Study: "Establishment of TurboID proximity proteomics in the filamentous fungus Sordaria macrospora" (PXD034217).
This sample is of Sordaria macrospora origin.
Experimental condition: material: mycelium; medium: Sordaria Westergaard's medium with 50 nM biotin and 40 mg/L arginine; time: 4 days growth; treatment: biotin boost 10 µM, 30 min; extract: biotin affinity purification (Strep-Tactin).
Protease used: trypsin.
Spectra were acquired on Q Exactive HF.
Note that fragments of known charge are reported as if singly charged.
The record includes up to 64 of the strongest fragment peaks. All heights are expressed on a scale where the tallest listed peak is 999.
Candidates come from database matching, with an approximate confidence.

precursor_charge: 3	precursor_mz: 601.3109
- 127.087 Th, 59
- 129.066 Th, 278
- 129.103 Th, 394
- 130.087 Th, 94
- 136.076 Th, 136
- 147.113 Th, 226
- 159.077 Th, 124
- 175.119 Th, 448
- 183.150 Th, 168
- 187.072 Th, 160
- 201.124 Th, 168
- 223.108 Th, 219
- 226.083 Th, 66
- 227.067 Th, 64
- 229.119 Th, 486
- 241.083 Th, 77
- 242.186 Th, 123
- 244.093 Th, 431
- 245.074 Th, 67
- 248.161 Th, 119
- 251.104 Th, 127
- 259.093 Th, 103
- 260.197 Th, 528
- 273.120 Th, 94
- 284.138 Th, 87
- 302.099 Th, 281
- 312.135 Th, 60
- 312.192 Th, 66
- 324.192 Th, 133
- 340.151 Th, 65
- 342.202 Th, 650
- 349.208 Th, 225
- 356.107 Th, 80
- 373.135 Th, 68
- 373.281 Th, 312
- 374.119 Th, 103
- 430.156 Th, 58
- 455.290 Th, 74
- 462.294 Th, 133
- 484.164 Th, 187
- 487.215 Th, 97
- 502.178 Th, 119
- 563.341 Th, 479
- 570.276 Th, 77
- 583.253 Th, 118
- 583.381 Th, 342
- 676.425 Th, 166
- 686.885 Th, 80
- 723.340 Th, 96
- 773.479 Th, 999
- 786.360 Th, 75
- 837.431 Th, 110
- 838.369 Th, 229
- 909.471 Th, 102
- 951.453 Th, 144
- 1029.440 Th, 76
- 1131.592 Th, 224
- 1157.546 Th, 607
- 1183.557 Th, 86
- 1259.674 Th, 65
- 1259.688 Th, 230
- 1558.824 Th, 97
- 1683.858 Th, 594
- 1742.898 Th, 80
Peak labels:
129.066 b2+
129.103 y1-H2O+
130.087 y1-NH3+
147.113 y1+
226.083 b3-H2O+
244.093 b3+
248.161 y2+
302.099 int DAD
312.192 int PIT
349.208 y3+
373.135 int ADAD
430.156 b5+
462.294 y4+
487.215 int KDNE
563.341 y5+
676.425 y6+
686.885 y12++
773.479 y7+
786.360 b8+
837.431 y15++
1029.440 b10+
1131.592 y10+
1259.688 y11+
1558.824 y14+
Hits:
* GADADIKDNEPITLTTK, high
Formula: C76H128N20O30; Theoretical neutral mass: 1800.9105 Da; Error: +0.2 ppm; Protein: Coatomer subunit beta' (SMACR_03013, A0A8S8ZFS9); Order taken from the database: G1-A2, A4-D5, N9-E10